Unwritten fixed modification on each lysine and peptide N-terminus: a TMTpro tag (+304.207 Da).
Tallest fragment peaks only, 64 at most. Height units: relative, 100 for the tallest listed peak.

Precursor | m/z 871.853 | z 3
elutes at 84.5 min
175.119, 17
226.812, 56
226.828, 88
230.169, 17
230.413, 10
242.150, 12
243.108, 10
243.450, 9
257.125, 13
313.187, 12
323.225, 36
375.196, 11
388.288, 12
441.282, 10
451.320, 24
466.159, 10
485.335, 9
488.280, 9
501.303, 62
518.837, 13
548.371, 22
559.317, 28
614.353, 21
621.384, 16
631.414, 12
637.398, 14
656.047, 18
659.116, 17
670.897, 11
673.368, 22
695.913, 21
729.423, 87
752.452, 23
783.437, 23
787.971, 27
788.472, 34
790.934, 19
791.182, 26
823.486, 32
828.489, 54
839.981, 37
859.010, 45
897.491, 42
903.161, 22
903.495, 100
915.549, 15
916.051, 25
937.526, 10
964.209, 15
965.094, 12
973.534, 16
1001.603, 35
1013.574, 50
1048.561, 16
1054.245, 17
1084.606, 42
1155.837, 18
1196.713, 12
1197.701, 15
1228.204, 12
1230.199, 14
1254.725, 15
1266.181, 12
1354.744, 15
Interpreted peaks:
451.320 → y1 +K
518.837 → b4^2+
695.913 → b7^2+ +PEQ
752.452 → b8^2+ +L
787.971 → b9^2+ +A
823.486 → b10^2+ +A
859.010 → b11^2+ +A
915.549 → b12^2+ +L
965.094 → b13^2+ +V
621.384 → y3-CH4SO
788.472 → b9^2+ iso1
916.051 → b12^2+ iso1
Proposed peptides:
#1 GELKPEQLAAALVSM(ox)K: good
Modifications: oxidation on M15 | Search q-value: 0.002 | Measured neutral mass: 2612.537 Da | Residues the ladder does not order: G1-K4, P5-Q7, S14-M15

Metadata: Digestion protease: trypsin. What were the spectra measured on? Orbitrap Fusion Lumos.